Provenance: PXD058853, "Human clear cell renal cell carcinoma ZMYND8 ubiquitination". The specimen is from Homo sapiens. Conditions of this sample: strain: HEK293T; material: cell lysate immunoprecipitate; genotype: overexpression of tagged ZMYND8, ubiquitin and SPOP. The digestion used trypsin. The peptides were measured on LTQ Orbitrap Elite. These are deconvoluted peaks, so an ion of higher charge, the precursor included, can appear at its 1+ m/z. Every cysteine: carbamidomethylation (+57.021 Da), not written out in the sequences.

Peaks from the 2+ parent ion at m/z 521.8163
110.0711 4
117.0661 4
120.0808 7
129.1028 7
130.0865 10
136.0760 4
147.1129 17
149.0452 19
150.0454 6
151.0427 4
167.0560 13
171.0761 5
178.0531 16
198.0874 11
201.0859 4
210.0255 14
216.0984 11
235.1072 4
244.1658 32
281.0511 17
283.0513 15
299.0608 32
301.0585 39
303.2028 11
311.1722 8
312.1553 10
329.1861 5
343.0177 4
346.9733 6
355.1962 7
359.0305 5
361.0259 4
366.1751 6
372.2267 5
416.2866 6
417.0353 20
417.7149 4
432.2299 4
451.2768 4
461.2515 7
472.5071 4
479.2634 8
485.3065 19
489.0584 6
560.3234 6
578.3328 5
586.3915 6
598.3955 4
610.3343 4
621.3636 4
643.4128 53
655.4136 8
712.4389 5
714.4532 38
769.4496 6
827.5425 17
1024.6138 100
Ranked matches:
- QSLAGGIIGVK - 99%
Mods: none | Elemental formula: C46H83N13O14 | Calculated monoisotopic mass: 1041.6182 Da | Explained intensity: 30% | Backbone bonds with an ion: 7 of 10 | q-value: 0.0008 | Source protein: Heterogeneous nuclear ribonucleoprotein K (HNRNPK, P61978) | Residues: 153-163 | Precursor neutral mass: 1041.618 Da | Peptide ends: one end was not made by the enzyme | Order not fixed by the main ion series: Q1-S2, G6-I7, G9-V10
Peak annotations:
mz,ion
147.1129,y1
303.2028,y3
416.2866,y4
586.3915,y6
643.4128,y7
714.4532,y8
827.5425,y9
216.0984,b2
329.1861,b3
129.1028,y1-H2O
130.0865,y1-NH3
198.0874,b2-H2O
311.1722,b3-H2O
312.1553,b3-NH3